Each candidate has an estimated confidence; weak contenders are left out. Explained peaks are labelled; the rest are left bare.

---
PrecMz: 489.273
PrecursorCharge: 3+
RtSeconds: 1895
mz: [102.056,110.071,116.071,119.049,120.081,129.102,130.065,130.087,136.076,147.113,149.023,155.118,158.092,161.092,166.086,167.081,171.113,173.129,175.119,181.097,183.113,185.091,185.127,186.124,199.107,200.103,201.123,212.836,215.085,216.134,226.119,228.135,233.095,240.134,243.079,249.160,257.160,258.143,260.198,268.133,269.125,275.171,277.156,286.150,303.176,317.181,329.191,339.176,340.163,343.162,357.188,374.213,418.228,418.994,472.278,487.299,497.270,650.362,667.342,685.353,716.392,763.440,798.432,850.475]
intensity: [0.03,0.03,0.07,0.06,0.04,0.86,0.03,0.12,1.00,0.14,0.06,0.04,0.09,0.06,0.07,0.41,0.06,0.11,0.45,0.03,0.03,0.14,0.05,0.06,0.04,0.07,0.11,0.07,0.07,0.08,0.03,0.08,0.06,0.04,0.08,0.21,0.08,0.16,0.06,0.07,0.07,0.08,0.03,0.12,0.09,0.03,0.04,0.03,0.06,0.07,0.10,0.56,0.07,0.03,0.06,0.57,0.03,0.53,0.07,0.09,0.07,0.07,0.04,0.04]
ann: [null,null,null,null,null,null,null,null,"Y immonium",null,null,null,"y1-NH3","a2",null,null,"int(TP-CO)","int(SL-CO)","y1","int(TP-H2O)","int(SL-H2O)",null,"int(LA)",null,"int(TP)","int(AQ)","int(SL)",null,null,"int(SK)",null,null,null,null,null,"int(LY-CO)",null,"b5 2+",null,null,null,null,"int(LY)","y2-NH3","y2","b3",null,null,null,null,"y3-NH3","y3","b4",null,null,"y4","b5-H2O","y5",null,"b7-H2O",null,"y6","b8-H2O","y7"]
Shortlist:
#1 TSKTPTSLYLAQR	99%
Chemical formula: C64H108N18O21; Explained intensity: 59%; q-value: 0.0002; Observed mass: 1464.797 Da

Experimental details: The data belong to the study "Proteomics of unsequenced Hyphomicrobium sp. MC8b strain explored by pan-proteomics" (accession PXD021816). Sample species: Hyphomicrobium sp. MC8b. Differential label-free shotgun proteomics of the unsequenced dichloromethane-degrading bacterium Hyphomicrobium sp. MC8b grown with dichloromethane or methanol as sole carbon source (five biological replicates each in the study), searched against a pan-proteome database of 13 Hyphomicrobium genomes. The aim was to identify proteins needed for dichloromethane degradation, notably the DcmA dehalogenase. The sample: strain: MC8b; material: cells; medium: mineral minimal medium; time: exponential phase; genome: PRJEB40967. The protease used was trypsin. Measurements were performed with Q Exactive HF as the instrument.